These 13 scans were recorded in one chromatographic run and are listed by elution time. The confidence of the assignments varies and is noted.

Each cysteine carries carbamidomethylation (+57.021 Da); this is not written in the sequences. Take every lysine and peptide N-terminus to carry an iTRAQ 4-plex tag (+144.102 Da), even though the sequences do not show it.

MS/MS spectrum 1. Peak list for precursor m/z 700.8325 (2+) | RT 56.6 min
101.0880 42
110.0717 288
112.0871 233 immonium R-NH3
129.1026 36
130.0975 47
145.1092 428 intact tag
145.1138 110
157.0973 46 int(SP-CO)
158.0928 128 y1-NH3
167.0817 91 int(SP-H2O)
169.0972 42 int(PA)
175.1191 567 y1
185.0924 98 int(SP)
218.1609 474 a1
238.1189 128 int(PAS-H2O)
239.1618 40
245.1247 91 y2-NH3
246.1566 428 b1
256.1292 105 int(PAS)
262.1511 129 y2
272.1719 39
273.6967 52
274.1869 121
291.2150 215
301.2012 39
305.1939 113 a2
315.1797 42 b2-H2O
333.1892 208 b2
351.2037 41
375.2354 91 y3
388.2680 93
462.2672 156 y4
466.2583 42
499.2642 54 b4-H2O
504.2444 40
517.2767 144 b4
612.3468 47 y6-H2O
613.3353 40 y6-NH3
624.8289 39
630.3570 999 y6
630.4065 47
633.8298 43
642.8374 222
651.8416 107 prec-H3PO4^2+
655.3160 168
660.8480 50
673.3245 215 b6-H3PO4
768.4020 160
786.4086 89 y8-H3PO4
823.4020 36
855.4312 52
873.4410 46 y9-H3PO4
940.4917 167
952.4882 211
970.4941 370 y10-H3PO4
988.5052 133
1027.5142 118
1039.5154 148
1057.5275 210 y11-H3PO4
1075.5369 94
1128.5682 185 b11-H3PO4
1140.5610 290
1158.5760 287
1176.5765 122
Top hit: TSPSSS(+79.97)PASLSR
P(correct): 85%
Other candidates: TSPSS(+79.97)SPASLSR 10%
Localization is not certain.
Calculated monoisotopic mass: 1399.6466 Da
Explained intensity: 63%
Protein match: Choline-phosphate cytidylyltransferase A (Pcyt1a, P49586)
Precursor neutral mass: 1399.650 Da

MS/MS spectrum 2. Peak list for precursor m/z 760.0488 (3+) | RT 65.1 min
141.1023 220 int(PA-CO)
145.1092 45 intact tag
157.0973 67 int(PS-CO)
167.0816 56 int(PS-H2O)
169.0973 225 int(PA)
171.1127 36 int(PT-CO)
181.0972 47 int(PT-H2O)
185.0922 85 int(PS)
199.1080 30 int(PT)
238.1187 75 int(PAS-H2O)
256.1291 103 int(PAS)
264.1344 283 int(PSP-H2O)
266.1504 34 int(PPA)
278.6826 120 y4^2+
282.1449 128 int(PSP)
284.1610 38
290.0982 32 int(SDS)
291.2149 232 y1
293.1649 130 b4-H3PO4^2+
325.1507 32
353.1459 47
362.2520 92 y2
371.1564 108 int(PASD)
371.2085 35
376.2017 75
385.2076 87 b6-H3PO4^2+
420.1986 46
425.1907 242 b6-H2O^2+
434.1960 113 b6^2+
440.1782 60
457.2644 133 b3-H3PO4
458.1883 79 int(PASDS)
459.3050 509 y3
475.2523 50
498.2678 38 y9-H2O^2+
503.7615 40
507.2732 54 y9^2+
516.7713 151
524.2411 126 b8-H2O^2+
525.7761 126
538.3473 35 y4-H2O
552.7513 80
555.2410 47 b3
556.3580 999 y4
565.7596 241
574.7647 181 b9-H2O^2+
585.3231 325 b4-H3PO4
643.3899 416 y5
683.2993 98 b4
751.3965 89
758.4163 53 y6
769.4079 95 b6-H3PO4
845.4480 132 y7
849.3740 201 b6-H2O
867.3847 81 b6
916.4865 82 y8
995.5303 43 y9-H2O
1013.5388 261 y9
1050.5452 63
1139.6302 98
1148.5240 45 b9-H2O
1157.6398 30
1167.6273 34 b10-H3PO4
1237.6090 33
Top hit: RSS(+79.97)QPSPTTVPASDSPPAK
P(correct): 50%
Other candidates: RS(+79.97)SQPSPTTVPASDSPPAK 45%
Localization is not certain.
Protein match: MAP7 domain-containing protein 1 (Map7d1, A2AJI0)
Precursor neutral mass: 2277.125 Da

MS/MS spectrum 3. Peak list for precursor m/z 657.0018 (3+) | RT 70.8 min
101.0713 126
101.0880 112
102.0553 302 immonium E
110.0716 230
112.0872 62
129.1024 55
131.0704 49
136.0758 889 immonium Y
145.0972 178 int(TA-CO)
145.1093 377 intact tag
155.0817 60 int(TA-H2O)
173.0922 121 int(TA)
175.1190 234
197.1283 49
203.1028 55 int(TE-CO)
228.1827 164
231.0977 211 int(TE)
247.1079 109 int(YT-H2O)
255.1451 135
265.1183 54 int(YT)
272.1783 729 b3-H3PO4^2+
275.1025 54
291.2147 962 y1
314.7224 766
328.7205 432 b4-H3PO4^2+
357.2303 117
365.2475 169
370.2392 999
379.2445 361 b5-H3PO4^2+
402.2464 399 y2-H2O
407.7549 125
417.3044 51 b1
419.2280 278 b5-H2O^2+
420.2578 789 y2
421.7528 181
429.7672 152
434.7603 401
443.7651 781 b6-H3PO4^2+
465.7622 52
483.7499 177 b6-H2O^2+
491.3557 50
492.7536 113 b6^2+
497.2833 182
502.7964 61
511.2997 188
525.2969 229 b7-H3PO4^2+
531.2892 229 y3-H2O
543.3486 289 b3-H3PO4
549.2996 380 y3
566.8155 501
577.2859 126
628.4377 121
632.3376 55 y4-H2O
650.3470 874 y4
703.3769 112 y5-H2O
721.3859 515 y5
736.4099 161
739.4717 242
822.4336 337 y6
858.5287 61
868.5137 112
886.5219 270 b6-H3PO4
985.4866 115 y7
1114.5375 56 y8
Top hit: KGS(+79.97)ITEYTATEEK
P(correct): 99%
Calculated monoisotopic mass: 1967.9818 Da
Explained intensity: 64%
Protein match: BCL2/adenovirus E1B 19 kDa protein-interacting protein 2 (Bnip2, O54940)
Precursor neutral mass: 1967.984 Da

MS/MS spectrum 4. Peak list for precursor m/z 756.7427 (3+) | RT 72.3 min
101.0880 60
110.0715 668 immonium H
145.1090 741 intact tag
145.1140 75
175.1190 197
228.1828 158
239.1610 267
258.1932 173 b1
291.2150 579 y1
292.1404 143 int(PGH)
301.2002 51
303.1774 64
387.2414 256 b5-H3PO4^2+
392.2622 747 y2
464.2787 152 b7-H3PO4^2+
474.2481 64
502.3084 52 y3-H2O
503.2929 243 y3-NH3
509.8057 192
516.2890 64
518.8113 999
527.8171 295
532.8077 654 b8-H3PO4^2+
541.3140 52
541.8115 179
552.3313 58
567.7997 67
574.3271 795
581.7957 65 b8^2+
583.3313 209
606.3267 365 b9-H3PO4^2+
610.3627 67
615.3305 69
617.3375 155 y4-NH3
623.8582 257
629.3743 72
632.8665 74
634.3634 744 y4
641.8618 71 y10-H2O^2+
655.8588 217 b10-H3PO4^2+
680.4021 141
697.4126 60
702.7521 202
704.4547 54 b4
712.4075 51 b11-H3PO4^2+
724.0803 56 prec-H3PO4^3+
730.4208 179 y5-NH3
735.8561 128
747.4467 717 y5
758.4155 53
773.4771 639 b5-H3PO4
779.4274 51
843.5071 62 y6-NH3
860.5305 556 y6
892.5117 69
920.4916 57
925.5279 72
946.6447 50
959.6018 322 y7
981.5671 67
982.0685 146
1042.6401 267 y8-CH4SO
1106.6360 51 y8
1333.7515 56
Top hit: ISSKS(+79.97)PGHM(+15.99)VILNQTK
P(correct): 90%
Calculated monoisotopic mass: 2267.2074 Da
Explained intensity: 62%
Protein match: SAFB-like transcription modulator (Sltm, Q8CH25)
Precursor neutral mass: 2267.206 Da

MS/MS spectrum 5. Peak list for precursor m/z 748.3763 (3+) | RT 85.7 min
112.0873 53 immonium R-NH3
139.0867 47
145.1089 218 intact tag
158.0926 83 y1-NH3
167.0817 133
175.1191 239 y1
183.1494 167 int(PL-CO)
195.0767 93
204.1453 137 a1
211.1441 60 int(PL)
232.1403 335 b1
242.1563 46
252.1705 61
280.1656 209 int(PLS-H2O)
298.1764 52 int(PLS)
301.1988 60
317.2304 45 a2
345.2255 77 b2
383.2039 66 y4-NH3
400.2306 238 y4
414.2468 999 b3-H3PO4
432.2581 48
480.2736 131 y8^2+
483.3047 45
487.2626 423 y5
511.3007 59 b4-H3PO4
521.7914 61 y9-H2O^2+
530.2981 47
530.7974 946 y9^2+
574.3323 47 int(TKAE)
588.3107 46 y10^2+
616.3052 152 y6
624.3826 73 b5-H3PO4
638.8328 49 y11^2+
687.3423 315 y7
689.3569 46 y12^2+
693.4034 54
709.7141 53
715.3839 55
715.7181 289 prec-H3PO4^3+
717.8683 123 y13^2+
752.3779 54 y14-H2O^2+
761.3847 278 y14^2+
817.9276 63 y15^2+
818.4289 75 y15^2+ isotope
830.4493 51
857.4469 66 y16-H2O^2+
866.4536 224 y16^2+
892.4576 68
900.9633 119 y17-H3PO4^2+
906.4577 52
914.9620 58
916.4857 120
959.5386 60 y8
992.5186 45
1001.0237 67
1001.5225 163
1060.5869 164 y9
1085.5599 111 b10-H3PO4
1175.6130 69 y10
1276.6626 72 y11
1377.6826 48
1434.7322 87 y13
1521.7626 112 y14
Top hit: SLS(+79.97)PLSGTTDTKAESPAGR
P(correct): 99%
Calculated monoisotopic mass: 2242.1086 Da
Explained intensity: 84%
Protein match: Apoptotic chromatin condensation inducer in the nucleus (Acin1, Q9JIX8)
Precursor neutral mass: 2242.107 Da

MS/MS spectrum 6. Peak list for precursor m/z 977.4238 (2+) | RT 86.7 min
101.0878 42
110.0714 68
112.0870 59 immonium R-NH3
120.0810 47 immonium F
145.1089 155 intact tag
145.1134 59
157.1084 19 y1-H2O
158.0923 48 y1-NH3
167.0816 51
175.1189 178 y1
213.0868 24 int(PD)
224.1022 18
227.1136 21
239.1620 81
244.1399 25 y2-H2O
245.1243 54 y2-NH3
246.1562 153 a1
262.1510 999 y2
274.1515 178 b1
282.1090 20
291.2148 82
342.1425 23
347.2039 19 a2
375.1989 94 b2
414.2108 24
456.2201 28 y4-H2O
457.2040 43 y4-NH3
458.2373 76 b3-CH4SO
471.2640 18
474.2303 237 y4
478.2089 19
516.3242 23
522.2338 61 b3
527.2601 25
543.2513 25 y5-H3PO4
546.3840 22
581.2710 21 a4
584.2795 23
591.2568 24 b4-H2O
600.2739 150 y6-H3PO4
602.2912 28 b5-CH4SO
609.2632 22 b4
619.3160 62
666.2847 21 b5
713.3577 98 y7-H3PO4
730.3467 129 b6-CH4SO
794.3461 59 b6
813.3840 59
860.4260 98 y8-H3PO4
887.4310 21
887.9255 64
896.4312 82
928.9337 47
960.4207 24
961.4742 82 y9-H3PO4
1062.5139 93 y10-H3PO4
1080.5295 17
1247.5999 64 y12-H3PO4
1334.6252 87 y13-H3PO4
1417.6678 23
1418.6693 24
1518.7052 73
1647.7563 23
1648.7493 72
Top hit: ETM(+15.99)SGQTTFLGS(+79.97)PDSR
P(correct): 99%
Calculated monoisotopic mass: 1952.8309 Da
Explained intensity: 74%
Precursor neutral mass: 1952.833 Da

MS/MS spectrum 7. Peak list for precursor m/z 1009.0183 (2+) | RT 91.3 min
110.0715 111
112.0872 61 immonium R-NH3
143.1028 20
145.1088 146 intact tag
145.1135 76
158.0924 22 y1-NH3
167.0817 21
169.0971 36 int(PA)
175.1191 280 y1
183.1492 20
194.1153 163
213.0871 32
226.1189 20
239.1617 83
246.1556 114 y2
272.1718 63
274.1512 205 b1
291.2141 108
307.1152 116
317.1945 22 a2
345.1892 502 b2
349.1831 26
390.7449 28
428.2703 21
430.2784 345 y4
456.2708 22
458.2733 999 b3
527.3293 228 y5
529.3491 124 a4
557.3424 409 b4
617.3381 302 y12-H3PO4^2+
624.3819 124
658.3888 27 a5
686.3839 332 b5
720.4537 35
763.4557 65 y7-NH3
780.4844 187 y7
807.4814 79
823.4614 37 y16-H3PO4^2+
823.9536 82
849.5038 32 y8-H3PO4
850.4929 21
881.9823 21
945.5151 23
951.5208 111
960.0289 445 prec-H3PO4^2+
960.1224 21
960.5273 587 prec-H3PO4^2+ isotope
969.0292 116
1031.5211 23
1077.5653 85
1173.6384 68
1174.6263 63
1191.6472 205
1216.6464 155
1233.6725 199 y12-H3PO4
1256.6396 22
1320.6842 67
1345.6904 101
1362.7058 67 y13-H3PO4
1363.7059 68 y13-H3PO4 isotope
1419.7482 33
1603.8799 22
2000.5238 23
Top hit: EALVEPASES(+79.97)PRPALAR
P(correct): 60%
Other candidates: EALVEPAS(+79.97)ESPRPALAR 40%
Localization is not certain.
Protein match: Na(+)/H(+) exchange regulatory cofactor NHE-RF1 (Nherf1, P70441)
Precursor neutral mass: 2016.022 Da

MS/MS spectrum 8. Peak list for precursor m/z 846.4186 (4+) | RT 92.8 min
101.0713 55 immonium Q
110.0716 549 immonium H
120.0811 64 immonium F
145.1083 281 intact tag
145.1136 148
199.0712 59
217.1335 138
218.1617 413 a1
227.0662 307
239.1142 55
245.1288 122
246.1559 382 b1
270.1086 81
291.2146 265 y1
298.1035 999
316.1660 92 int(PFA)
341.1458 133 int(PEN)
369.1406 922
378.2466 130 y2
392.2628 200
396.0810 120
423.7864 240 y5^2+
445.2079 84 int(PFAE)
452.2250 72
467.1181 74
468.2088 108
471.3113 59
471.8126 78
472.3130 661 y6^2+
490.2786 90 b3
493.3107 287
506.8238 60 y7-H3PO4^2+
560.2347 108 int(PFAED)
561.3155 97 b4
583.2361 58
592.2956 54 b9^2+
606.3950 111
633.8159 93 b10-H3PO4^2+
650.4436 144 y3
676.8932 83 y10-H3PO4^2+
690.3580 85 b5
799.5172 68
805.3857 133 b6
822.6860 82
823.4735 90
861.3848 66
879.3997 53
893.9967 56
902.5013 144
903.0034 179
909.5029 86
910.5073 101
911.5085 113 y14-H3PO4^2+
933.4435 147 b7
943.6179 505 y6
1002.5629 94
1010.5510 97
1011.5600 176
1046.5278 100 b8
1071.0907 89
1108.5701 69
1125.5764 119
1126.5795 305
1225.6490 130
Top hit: TPFAEDQLHT(+79.97)VPERSPENS(+79.97)PPVKSK
P(correct): 80%
Other candidates: TPFAEDQLHTVPERS(+79.97)PENS(+79.97)PPVKSK 15%
Localization is not certain.
Protein match: Protein Shroom3 (Shroom3, Q9QXN0)
Precursor neutral mass: 3381.645 Da

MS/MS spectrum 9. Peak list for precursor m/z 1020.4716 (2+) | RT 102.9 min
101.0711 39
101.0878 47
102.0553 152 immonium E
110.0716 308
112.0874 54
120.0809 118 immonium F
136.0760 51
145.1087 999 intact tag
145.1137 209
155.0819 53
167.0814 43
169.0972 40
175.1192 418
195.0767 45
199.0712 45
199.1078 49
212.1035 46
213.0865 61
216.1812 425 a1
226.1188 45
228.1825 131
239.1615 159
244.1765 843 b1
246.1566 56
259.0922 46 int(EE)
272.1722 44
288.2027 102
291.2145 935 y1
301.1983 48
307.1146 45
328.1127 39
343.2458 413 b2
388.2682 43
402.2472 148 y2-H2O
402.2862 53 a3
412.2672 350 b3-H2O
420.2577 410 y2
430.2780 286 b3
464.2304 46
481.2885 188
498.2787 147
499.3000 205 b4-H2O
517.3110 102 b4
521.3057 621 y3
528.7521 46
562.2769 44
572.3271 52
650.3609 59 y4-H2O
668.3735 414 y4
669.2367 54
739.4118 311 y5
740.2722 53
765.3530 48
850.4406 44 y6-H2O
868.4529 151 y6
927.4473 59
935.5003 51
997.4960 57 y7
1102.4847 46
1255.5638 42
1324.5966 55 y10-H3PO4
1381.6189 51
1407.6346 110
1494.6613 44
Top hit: VVSSTS(+79.97)EEEEAFTEK
P(correct): 45%
Other candidates: VVSST(+79.97)SEEEEAFTEK 45%; VVSS(+79.97)TSEEEEAFTEK 5%
Localization is not certain.
Protein match: Oxidation resistance protein 1 (Oxr1, Q4KMM3)
Precursor neutral mass: 2038.929 Da

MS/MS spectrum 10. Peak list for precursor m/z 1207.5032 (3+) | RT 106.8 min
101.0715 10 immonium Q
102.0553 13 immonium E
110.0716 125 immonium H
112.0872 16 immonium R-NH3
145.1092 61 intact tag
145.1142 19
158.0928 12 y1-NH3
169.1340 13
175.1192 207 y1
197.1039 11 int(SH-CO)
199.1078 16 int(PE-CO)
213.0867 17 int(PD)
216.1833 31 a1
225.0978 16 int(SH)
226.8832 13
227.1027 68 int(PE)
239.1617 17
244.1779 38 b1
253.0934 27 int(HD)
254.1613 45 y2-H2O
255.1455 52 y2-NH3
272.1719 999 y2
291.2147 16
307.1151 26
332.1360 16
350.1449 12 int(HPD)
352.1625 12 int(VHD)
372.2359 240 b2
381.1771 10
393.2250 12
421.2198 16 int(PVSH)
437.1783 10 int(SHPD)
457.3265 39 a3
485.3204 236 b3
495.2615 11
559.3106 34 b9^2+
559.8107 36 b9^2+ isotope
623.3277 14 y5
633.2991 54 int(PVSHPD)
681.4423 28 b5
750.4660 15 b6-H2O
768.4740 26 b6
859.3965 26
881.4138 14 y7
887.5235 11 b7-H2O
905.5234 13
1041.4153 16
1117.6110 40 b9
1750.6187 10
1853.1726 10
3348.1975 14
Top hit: VQIPVSHPDPEPVS(+79.97)DNEDDS(+79.97)YDEEVHDPR
P(correct): 45%
Other candidates: VQIPVSHPDPEPVSDNEDDS(+79.97)Y(+79.97)DEEVHDPR 20%; VQIPVSHPDPEPVS(+79.97)DNEDDSY(+79.97)DEEVHDPR 20%
Localization is not certain.
Protein match: Tight junction protein 1 (Tjp1, P39447)
Precursor neutral mass: 3619.488 Da

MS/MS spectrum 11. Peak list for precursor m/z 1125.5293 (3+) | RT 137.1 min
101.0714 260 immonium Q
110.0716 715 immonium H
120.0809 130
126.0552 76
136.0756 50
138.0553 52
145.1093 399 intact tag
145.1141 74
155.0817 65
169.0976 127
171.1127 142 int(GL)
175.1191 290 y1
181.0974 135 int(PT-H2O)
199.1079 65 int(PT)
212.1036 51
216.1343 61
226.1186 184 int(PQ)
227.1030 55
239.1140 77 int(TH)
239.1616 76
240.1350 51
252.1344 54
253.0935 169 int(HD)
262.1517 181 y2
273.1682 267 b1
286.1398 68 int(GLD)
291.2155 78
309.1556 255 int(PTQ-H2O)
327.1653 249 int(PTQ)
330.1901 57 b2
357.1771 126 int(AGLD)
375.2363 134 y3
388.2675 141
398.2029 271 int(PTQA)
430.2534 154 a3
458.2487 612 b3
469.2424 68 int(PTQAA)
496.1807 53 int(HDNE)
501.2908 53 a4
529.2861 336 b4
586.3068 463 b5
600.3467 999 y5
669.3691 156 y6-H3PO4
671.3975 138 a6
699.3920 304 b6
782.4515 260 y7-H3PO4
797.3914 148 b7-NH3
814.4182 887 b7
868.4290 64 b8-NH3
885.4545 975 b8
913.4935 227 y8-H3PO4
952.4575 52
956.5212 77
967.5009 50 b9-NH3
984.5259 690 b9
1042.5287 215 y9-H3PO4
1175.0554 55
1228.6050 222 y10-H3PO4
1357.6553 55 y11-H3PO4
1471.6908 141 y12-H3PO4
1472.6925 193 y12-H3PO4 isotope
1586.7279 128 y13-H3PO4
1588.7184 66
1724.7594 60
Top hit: QGQAGLDAVPTQAATHDNEWEMLS(+79.97)PQLSR
P(correct): 99%
Calculated monoisotopic mass: 3373.5520 Da
Explained intensity: 89%
Protein match: Protein prune homolog 2 (Prune2, Q52KR3)
Precursor neutral mass: 3373.566 Da

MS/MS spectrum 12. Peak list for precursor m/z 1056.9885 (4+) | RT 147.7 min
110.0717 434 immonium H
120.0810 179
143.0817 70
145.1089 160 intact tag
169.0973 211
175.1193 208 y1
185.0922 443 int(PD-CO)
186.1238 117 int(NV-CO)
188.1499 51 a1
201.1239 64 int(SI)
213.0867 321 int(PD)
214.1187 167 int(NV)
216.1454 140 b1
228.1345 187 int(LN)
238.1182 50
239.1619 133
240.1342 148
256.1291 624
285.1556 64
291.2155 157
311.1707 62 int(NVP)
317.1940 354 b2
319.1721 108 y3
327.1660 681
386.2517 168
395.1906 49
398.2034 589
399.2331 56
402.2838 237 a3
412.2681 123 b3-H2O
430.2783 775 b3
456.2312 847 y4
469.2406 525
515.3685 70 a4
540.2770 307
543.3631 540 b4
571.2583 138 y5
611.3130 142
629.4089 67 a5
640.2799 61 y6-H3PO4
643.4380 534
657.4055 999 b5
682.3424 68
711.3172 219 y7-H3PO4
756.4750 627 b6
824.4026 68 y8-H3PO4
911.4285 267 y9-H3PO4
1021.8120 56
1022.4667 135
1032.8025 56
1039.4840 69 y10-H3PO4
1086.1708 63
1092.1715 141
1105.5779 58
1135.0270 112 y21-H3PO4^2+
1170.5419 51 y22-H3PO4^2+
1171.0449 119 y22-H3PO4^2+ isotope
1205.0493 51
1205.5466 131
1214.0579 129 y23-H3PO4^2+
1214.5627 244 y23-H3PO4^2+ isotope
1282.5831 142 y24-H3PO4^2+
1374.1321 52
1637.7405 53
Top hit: ATLLNVPDLS(+79.97)DSIHSANASERDDISEIQSLAS(+79.97)DHSGR
P(correct): 55%
Other candidates: ATLLNVPDLSDS(+79.97)IHSANASERDDISEIQSLAS(+79.97)DHSGR 40%
Localization is not certain.
Protein match: Tight junction protein 1 (Tjp1, P39447)
Precursor neutral mass: 4223.925 Da

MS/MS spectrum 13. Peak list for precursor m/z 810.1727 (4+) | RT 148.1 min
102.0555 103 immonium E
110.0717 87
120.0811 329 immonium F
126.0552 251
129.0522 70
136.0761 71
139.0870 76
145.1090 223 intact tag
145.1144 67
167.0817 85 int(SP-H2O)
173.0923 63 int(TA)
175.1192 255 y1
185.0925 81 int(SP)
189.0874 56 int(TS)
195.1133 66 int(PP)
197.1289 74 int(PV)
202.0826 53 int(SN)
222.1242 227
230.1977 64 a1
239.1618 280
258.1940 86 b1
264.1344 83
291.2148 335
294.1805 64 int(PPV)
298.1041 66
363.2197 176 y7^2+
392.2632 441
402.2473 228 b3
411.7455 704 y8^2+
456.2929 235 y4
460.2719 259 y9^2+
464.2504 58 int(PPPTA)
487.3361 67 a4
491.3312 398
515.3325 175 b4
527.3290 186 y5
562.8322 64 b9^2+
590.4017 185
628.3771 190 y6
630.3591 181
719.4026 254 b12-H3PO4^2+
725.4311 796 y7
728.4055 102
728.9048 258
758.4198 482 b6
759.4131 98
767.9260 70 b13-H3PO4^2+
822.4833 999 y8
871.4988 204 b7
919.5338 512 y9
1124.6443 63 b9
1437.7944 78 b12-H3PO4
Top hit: LSGINEIPRPFS(+79.97)PPVTSNTSPPPTAPLAR
P(correct): 85%
Other candidates: LSGINEIPRPFSPPVTSNTS(+79.97)PPPTAPLAR 10%
Localization is not certain.
Calculated monoisotopic mass: 3236.6717 Da
Explained intensity: 69%
Protein match: F-BAR domain only protein 2 (Fcho2, Q3UQN2)
Precursor neutral mass: 3236.662 Da

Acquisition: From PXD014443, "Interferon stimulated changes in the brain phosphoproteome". The sample derives from Mus musculus. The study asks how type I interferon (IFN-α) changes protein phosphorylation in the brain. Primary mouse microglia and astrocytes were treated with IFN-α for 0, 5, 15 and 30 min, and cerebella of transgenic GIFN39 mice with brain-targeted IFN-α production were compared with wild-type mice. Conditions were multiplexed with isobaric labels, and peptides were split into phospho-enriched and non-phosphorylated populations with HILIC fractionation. The sample: material: primary astrocytes; extract: singly phosphorylated peptides; fraction: 2. Protease for the digest: trypsin. The measurements were made on Q Exactive.